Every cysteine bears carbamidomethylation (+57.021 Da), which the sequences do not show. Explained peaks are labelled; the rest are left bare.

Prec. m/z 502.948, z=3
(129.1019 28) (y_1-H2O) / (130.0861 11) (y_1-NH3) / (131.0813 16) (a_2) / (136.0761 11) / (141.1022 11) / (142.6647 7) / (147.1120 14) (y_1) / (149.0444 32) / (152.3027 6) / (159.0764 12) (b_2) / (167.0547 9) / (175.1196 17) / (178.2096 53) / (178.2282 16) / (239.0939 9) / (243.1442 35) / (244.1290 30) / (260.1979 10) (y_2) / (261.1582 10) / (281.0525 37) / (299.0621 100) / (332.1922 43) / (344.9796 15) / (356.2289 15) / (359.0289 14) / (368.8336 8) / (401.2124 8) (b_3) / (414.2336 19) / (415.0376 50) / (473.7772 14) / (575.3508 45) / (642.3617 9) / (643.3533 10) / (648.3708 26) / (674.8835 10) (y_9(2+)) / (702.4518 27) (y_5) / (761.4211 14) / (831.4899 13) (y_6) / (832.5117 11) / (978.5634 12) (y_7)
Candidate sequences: {"SAK[GG]QFESK[GG]IIK": "90%"}
Elemental formula: C66H111N19O21 | Matched intensity: 19% | Bond coverage: 7 of 10 | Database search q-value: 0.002 | Protein: E3 ubiquitin-protein ligase makorin-1 (MKRN1, Q9UHC7) | Protein positions: 319-329 | Taxon: Homo sapiens | Observed mass: 1505.822 Da

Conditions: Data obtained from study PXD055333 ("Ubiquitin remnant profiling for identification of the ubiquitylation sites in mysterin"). Species of origin: Homo sapiens. Recorded for this sample: strain: HEK293T; material: cells; genotype: mysterin wild type overexpression; extract: K-ε-GG ubiquitin remnant peptide enrichment. Protease for the digest: trypsin. MS2 spectra: HCD, acquired on Orbitrap Fusion Lumos.